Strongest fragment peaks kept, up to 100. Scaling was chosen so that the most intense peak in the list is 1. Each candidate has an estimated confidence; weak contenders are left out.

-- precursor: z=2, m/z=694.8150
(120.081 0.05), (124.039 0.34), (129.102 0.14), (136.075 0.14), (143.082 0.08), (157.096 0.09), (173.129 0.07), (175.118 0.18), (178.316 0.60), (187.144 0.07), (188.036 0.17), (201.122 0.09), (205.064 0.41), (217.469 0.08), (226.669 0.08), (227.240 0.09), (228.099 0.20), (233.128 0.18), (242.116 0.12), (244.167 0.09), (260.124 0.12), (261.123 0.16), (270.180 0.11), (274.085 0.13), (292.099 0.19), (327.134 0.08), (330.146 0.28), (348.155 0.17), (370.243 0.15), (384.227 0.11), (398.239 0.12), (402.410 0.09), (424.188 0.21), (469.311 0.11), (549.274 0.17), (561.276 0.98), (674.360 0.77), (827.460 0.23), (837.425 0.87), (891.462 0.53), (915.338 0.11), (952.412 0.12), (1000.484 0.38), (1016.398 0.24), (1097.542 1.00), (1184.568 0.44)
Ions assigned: 136.075 = immonium Y; 175.118 = y(1); 205.064 = b(2); 228.099 = b(3)-CH4SO; 233.128 = int(PY-CO); 261.123 = int(PY); 274.085 = b(3)-H2O; 292.099 = b(3); 327.134 = int(YY); 330.146 = int(SPY-H2O); 348.155 = int(SPY); 424.188 = int(PYY); 549.274 = y(9)^2; 561.276 = y(5); 674.360 = y(6); 837.425 = y(7); 1000.484 = y(8); 1097.542 = y(9); 1184.568 = y(10)
Peptide candidates:
1. GM[Oxidation]SPYYIGNTNR | 99%
PTMs: oxidation on M2; Mass error: -2.6 ppm; Explained intensity: 62%; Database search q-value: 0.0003; Observed mass: 1387.615 Da

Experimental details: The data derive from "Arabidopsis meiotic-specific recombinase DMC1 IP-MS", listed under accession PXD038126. Origin (species): Arabidopsis thaliana. The sample: treatment: anti-FLAG immunoprecipitation. Peptides were generated by digestion with trypsin. Which instrument and fragmentation? Orbitrap Fusion Lumos and HCD.